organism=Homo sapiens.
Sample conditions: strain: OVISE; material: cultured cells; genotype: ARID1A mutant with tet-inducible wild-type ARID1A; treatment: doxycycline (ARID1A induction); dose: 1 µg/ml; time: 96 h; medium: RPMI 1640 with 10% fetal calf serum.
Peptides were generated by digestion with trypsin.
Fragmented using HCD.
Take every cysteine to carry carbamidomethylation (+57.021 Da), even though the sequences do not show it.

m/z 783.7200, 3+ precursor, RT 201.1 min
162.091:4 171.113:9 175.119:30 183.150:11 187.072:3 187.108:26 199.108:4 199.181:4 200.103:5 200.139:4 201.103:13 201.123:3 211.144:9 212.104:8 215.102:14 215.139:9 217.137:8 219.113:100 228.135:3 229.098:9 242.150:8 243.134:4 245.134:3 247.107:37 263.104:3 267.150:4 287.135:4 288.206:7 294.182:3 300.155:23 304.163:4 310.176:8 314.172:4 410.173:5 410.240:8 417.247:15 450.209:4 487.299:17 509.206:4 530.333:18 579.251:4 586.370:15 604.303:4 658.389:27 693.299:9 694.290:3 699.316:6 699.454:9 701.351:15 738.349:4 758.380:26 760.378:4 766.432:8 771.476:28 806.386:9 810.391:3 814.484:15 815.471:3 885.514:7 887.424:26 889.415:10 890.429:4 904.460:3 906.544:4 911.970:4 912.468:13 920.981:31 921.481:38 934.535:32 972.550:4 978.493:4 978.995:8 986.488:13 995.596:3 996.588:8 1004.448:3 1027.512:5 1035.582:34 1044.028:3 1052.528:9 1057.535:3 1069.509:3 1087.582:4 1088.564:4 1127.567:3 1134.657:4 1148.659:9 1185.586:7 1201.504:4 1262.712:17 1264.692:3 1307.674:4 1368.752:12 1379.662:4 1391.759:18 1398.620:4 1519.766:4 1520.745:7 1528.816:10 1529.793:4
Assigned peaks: 175.119 [y1]; 200.139 [NL-CO internal]; 212.104 [PN internal]; 215.139 [LT internal]; 219.113 [a2]; 228.135 [NL internal]; 229.098 [b2-H2O]; 242.150 [LQ internal]; 243.134 [LE internal]; 247.107 [b2]; 263.104 [FD internal]; 287.135 [y2-NH3]; 304.163 [y2]; 410.173 [FFD internal]; 417.247 [y3]; 450.209 [PNTH internal]; 509.206 [b4]; 530.333 [y4]; 579.251 [PNTHE internal]; 658.389 [y5]; 693.299 [PNTHEN internal]; 699.316 [b12-H2O++]; 771.476 [y6]; 911.970 [y15-H2O++]; 912.468 [y15-NH3++]; 920.981 [y15++]; 921.481 [y15++ isotope]; 934.535 [y7]; 978.493 [y16++]; 978.995 [y16++ isotope]; 1035.582 [y8]; 1148.659 [y9]; 1201.504 [b10]; 1262.712 [y10]; 1391.759 [y11]; 1398.620 [b12-NH3]; 1528.816 [y12]
Best match: [Acetyl]-GFFDPNTHENLTYLQLLER, 99%
Modified residues: acetylation on the N-terminus; Elemental formula: C107H157N27O33; Calculated mass: 2348.1437 Da; Intensity explained: 54%; Bonds covered: 15 of 18; Precursor neutral mass: 2348.138 Da